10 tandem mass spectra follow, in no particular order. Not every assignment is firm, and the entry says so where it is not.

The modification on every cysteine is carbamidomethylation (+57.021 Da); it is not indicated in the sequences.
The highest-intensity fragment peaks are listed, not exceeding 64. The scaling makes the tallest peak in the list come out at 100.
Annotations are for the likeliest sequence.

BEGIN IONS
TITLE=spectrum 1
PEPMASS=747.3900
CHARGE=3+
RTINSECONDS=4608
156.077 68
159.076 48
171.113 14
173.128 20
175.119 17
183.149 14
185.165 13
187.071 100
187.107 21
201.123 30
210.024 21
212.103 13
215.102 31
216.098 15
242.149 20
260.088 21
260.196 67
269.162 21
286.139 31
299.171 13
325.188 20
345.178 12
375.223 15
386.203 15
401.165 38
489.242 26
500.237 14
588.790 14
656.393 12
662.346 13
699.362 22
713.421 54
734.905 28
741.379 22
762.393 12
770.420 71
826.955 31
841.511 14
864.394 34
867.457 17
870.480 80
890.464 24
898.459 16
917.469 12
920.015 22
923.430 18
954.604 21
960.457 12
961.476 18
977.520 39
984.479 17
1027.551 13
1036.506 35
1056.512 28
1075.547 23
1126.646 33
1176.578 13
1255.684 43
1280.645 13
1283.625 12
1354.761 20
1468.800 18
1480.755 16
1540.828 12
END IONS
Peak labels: 260.196 y2 | 375.223 y3 | 656.393 y6 | 713.421 y7 | 841.511 y8 | 954.604 y9 | 1126.646 y11 | 1255.684 y12 | 1354.761 y13 | 1468.800 y14 | 734.905 y14^2+ | 770.420 y15^2+ | 826.955 y16^2+ | 870.480 y17^2+ | 920.015 y18^2+ | 977.520 y19^2+ | 187.071 b2 | 286.139 b3 | 401.165 b4 | 500.237 b5 | 159.076 a2 | 741.379 p-17^3+ | 173.128 int. SL-28 | 187.107 int. VS | 201.123 int. SL | 215.102 int. VD | 299.171 int. LAN | 386.203 int. SLAN
Matches:
1. GEVDVSLANVEGDLKGPALDIK via the M+1 peak: 0.90
Modified residues: none
Matched intensity: 58%
Taxon: Homo sapiens
Measured neutral mass: 2239.148 Da (M+1 peak)

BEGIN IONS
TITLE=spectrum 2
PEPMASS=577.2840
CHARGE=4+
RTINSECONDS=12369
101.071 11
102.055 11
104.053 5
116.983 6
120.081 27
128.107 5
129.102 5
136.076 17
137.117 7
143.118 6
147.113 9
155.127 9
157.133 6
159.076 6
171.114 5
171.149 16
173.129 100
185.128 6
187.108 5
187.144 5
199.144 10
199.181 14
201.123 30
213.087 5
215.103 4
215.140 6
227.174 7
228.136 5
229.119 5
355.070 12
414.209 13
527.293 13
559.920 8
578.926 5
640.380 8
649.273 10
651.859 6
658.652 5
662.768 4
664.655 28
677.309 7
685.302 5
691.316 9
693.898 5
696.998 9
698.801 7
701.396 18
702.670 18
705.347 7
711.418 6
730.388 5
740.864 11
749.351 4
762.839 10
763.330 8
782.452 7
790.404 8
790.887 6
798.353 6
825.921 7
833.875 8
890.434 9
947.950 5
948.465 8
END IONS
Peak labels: 147.113 y1 | 948.465 y9 | 705.347 y14^2+ | 740.864 y15^2+ | 790.404 y16^2+ | 825.921 y17^2+ | 890.434 y18^2+ | 947.950 y19^2+ | 201.123 b2 | 129.102 y1-18 | 173.129 a2 | 104.053 imm M | 136.076 imm Y
Matches:
1. SINPDEAVAYGAAVQAAVLM(ox)GDK: 0.90
Modified residues: oxidation on M20
Matched intensity: 34%
Taxon: Homo sapiens
Measured neutral mass: 2305.107 Da

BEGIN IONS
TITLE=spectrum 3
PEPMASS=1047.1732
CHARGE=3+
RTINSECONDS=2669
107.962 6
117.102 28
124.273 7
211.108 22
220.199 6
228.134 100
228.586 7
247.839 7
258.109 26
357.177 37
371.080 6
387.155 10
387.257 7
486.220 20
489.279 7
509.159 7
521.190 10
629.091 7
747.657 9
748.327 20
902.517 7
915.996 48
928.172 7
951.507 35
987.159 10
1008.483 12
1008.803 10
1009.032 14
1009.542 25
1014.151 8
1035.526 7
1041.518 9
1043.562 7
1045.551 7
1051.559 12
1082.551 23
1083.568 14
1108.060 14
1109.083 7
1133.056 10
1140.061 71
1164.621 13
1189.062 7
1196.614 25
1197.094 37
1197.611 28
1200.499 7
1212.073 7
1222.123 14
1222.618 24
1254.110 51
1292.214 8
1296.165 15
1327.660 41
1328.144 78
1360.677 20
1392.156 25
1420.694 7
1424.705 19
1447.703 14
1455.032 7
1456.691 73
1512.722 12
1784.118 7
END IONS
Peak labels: 489.279 y8^2+ | 915.996 y16^2+ | 951.507 y17^2+ | 1009.032 y18^2+ | 1082.551 y19^2+ | 1140.061 y20^2+ | 1196.614 y21^2+ | 1254.110 y22^2+ | 1327.660 y23^2+ | 1392.156 y24^2+ | 1456.691 y25^2+ | 1014.151 y26^3+ | 228.134 b2 | 357.177 b3 | 486.220 b4 | 748.327 b6 | 1108.060 y20-64^2+ | 1222.123 y22-64^2+ | 1447.703 y25-18^2+ | 211.108 b2-17 | 258.109 int. QE | 521.190 int. EEFD | 1009.542 y18^2+ isotope | 1222.618 y22-64^2+ isotope
Matches:
1. VQEEFDIDM(ox)DAPETERAAVAIQSQFRK: 0.90
Modified residues: oxidation on M9
Matched intensity: 60%
Taxon: Homo sapiens
Measured neutral mass: 3138.498 Da

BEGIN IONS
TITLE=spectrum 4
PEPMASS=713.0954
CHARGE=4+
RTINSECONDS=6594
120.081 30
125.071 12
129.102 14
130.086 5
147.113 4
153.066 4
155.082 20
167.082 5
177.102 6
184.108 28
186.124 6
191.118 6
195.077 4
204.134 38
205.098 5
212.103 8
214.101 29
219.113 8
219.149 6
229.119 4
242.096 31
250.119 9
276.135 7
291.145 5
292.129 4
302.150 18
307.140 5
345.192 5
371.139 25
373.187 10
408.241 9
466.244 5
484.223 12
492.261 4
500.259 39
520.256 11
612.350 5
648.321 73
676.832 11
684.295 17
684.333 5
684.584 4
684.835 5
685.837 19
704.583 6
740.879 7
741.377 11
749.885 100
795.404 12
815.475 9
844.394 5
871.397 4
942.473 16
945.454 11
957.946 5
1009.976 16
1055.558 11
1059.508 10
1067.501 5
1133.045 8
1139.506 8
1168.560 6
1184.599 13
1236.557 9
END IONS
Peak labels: 147.113 y1 | 204.134 y2 | 815.475 y8 | 408.241 y8^2+ | 749.885 y14^2+ | 500.259 y14^3+ | 945.454 y17^2+ | 1009.976 y18^2+ | 1059.508 y19^2+ | 1133.045 y20^2+ | 1168.560 y21^2+ | 684.333 y25^4+ | 212.103 b2 | 129.102 y1-18 | 130.086 y1-17 | 186.124 y2-18 | 740.879 y14-18^2+ | 741.377 y14-17^2+ | 195.077 b2-17 | 291.145 b3-18 | 292.129 b3-17 | 184.108 a2 | 155.082 int. PG | 177.102 int. GF-28 | 191.118 int. FA-28 | 205.098 int. GF | 219.113 int. FA | 229.119 int. VE | 276.135 int. GFA | 302.150 int. PGF | 373.187 int. PGFA | 520.256 int. PGFAF | 684.295 int. PRDAED | 120.081 imm F | 684.584 y25^4+ isotope | 684.835 y25^4+ 2nd isotope
Matches:
1. NPPGFAFVEFEDPRDAEDAVRGLDGK via the M+1 peak: 0.90
Modified residues: none
Matched intensity: 59%
Taxon: Homo sapiens
Measured neutral mass: 2848.352 Da (M+1 peak)

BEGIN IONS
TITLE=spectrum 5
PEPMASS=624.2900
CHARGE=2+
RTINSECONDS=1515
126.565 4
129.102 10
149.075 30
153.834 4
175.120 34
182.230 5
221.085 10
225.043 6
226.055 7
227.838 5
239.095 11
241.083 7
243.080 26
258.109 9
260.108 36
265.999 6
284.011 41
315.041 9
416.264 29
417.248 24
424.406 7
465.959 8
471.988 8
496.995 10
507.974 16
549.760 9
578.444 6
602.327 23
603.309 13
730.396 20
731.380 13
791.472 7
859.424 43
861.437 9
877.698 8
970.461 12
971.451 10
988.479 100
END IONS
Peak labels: 175.120 y1 | 416.264 y3 | 602.327 y5 | 731.380 y6 | 859.424 y7 | 988.479 y8 | 260.108 b2 | 970.461 y8-18 | 971.451 y8-17 | 549.760 y9-18^2+ | 243.080 b2-17 | 258.109 int. QE
Matches:
1. MQEQQ(deam)ADLQR: 0.40
2. MQEQ(deam)QADLQR: 0.35
3. MQEQQADLQ(deam)R: 0.20
These differ only in where the modification sits.
Taxon: Homo sapiens
Measured neutral mass: 1246.565 Da

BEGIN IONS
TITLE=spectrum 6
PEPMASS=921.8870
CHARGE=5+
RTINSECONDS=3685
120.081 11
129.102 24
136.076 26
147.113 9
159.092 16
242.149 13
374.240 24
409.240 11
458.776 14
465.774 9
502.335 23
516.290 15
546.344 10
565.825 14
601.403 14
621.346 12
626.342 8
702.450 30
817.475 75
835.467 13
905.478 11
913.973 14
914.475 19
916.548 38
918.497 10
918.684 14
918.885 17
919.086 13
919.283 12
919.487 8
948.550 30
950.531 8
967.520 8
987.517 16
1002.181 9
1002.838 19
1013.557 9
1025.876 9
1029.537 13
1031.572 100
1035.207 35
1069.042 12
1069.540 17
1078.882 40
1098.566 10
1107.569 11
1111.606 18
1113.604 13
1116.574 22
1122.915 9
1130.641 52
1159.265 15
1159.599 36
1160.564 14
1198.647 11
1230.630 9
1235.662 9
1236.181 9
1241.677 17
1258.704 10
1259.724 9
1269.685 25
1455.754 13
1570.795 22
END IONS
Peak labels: 147.113 y1 | 374.240 y4 | 502.335 y5 | 601.403 y6 | 702.450 y7 | 817.475 y8 | 409.240 y8^2+ | 916.548 y9 | 458.776 y9^2+ | 1031.572 y10 | 516.290 y10^2+ | 1130.641 y11 | 565.825 y11^2+ | 1258.704 y12 | 546.344 b4 | 835.467 b7 | 948.550 b8 | 1111.606 b9 | 1198.647 b10 | 1269.685 b11 | 1455.754 b12 | 1570.795 b13 | 913.973 b15^2+ | 987.517 b16^2+ | 1069.042 b17^2+ | 1002.181 b25^3+ | 1035.207 b26^3+ | 1078.882 b27^3+ | 1116.574 b28^3+ | 1159.265 b29^3+ | 1230.630 b31^3+ | 129.102 y1-18 | 1013.557 y10-18 | 1113.604 y11-17 | 1241.677 y12-17 | 621.346 y12-17^2+ | 465.774 b8-18^2+ | 626.342 b11-18^2+ | 242.149 int. LQ | 120.081 imm F | 136.076 imm Y | 159.092 imm W | 914.475 b15^2+ isotope | 1069.540 b17^2+ isotope | 1159.599 b29^3+ isotope
Matches:
1. RLYITTSLYSAWDKQFYPDLIREGSVMLQVDVDTVKGGLK: 0.99
Modified residues: none
Matched intensity: 82%
Taxon: Homo sapiens
Measured neutral mass: 4604.399 Da

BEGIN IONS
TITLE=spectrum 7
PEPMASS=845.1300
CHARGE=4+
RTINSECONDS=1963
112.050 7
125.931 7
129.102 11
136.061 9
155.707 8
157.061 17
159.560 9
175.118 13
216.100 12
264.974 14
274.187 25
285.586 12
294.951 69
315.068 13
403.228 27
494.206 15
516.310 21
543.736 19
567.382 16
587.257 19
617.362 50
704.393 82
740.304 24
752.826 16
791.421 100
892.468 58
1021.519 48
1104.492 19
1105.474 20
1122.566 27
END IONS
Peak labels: 175.118 y1 | 274.187 y2 | 403.228 y3 | 516.310 y4 | 617.362 y5 | 704.393 y6 | 791.421 y7 | 892.468 y8 | 1021.519 y9 | 1122.566 y10 | 1104.492 b10 | 740.304 b14^2+ | 494.206 b9-18^2+ | 543.736 b10-18^2+ | 587.257 b11-18^2+
Matches:
1. SDNESKNETVSSNSSNNTGNSTTETSSTLEVR via the M+1 peak: 0.85
Modified residues: none
Matched intensity: 70%
Taxon: Homo sapiens
Measured neutral mass: 3376.491 Da (M+1 peak)

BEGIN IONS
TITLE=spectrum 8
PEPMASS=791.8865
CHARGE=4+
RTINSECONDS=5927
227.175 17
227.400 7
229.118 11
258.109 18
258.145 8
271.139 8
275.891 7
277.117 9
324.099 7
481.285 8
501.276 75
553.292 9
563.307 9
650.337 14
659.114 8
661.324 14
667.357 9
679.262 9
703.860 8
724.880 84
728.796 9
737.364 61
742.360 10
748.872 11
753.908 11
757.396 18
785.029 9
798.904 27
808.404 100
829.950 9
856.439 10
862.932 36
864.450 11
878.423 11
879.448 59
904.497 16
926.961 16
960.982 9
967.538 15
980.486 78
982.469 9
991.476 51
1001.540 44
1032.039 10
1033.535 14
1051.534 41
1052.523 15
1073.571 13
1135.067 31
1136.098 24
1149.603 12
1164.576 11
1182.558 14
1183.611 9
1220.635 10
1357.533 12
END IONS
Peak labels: 563.307 y5 | 650.337 y6 | 737.364 y7 | 808.404 y8 | 879.448 y9 | 980.486 y10 | 1051.534 y11 | 1182.558 y12 | 229.118 b2 | 1149.603 b9 | 1220.635 b10 | 667.357 b11^2+ | 724.880 b12^2+ | 862.932 b14^2+ | 926.961 b15^2+ | 991.476 b16^2+ | 661.324 b16^3+ | 258.145 y2-18 | 1033.535 y11-18 | 1164.576 y12-18 | 982.469 b16-18^2+ | 258.109 int. EQ | 277.117 int. FE | 324.099 int. CY
Matches:
1. DIKEKLCYVALDFEQEMATAASSSSLEK via the M+1 peak: 0.90
Modified residues: only the fixed ones
Matched intensity: 59%
Measured neutral mass: 3163.517 Da (M+1 peak)

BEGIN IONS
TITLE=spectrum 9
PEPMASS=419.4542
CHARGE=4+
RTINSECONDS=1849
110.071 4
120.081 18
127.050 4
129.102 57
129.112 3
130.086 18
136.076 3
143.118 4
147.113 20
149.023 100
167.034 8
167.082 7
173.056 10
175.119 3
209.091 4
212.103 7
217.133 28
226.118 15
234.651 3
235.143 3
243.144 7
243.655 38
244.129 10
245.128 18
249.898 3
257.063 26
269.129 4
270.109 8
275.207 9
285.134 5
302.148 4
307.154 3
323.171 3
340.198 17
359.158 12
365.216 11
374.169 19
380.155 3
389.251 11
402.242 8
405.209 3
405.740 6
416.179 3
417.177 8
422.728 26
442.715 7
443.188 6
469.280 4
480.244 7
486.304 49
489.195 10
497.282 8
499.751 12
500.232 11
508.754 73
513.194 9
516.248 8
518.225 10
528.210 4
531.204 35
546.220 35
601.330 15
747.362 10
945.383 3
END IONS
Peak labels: 147.113 y1 | 275.207 y2 | 389.251 y3 | 486.304 y4 | 243.655 y4^2+ | 601.330 y5 | 365.216 y6^2+ | 422.728 y7^2+ | 480.244 y8^2+ | 508.754 y9^2+ | 245.128 b2 | 374.169 b3 | 489.195 b4 | 546.220 b5 | 129.102 y1-18 | 130.086 y1-17 | 469.280 y4-17 | 235.143 y4-17^2+ | 499.751 y9-18^2+ | 528.210 b5-18 | 217.133 a2 | 518.225 a5 | 173.056 int. DG | 212.103 int. PN | 243.144 int. NK | 244.129 int. DK | 340.198 int. PNK | 359.158 int. DDK | 416.179 int. GDDK | 120.081 imm F
Matches:
1. PFEDGLGDDKDPNKK: 0.99
Modified residues: none
Matched intensity: 62%
Taxon: Homo sapiens
Measured neutral mass: 1673.788 Da

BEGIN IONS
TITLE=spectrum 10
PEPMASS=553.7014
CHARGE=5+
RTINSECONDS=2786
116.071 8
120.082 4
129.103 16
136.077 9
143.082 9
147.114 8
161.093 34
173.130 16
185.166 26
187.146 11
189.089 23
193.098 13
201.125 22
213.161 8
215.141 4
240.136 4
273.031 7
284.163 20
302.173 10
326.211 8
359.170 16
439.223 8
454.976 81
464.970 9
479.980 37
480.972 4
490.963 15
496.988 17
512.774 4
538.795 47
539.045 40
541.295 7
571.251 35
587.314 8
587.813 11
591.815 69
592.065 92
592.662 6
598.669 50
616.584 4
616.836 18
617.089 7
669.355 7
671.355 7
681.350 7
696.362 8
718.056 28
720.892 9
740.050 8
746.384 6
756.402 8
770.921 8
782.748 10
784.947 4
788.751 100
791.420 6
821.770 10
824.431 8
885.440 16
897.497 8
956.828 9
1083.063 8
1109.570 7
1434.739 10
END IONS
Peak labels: 147.114 y1 | 439.223 y3 | 284.163 y4^2+ | 696.362 y5 | 824.431 y6 | 671.355 y10^2+ | 720.892 y11^2+ | 784.947 y12^2+ | 897.497 y14^2+ | 598.669 y14^3+ | 718.056 y17^3+ | 756.402 y18^3+ | 788.751 y19^3+ | 821.770 y20^3+ | 189.089 b2 | 302.173 b3 | 129.103 y1-18 | 161.093 a2 | 359.170 int. DSR | 571.251 int. PDSRD | 120.082 imm F | 136.077 imm Y
Matches:
1. TSLVPDSRDPQKVKEFLQEKYEK: 0.99
Modified residues: none
Matched intensity: 37%
Taxon: Homo sapiens
Measured neutral mass: 2763.471 Da

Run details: Species of origin: Homo sapiens. Proteolytic enzyme: trypsin. The spectra were recorded with HCD fragmentation.